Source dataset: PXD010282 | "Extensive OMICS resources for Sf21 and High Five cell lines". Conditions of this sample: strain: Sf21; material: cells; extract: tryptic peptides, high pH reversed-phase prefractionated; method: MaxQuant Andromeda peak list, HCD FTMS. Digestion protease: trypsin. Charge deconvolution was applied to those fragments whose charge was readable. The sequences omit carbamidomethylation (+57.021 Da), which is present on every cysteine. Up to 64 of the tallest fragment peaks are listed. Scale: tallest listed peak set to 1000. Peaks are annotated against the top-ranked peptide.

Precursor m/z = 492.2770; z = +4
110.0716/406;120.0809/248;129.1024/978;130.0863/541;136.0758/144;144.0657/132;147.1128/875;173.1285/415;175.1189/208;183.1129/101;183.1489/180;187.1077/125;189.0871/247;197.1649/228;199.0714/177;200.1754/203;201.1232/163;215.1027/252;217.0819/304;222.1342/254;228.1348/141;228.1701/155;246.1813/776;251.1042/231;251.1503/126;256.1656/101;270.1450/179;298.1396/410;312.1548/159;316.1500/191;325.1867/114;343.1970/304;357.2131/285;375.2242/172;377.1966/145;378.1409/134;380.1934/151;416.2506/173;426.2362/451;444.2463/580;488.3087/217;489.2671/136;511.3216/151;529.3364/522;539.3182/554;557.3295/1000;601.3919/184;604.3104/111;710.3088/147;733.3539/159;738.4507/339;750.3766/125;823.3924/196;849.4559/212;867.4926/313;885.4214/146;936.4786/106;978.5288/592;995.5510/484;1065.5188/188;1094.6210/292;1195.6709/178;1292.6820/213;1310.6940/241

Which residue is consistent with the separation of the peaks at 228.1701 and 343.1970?
The difference is 115.0269, which corresponds to aspartate (D), residue mass 115.0269.

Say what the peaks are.
557.3295 = b5, 129.1024 = y1-H2O, 147.1128 = y1, 246.1813 = y2, 978.5288 = y8-NH3, 444.2463 = b4, 539.3182 = b5-H2O, 130.0863 = y1-NH3, 529.3364 = a5, 995.5510 = y8, 426.2362 = b4-H2O, 173.1285 = int. TV-CO, 298.1396 = int. VDT-H2O, 110.0716 = H immonium, 738.4507 = y6, 867.4926 = y7, 217.0819 = int. DT, 343.1970 = b3, 1094.6210 = y9, 357.2131 = y3-H2O, 215.1027 = int. VD, 189.0871 = int. DT-CO, 1310.6940 = y11, 488.3087 = y4, 1292.6820 = y11-H2O, 200.1754 = a2, 316.1500 = int. VDT, 601.3919 = y5, 1195.6709 = y10, 199.0714 = int. DT-H2O, 416.2506 = a4, 375.2242 = y3, 201.1232 = int. TV, 228.1701 = b2, 380.1934 = int. EHL, 228.1348 = int. VQ, 251.1503 = int. HL, 187.1077 = int. VD-CO, 325.1867 = b3-H2O, 183.1129 = int. TV-H2O

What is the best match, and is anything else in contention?
KVDTIVDTVQEHLIEVK
Chance of being right: 0.99

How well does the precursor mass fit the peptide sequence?
The computed m/z is 492.2768; the error is therefore +0.3 ppm.

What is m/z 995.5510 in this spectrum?
m/z 995.5510 represents y8, namely the last 8 residues (QEHLIEVK), charge 1+.